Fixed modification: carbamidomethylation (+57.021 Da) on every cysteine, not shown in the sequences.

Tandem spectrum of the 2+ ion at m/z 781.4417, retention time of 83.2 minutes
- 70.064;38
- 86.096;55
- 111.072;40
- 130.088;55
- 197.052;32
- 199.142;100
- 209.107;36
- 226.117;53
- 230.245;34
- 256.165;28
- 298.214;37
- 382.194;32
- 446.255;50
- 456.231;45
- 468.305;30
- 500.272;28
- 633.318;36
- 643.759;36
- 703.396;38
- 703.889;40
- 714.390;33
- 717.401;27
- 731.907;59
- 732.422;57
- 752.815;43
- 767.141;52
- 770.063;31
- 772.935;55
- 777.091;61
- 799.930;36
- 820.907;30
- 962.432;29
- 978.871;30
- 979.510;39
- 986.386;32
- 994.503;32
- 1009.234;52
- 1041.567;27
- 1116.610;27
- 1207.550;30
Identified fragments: none made
Proposed peptides: unassigned

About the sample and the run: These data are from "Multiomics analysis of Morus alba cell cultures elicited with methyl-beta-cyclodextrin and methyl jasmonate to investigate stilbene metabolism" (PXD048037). Sampled organism(s): Morus alba. Protease: trypsin. Note that the data were acquired on 6550 iFunnel Q-TOF LC/MS with CID fragmentation.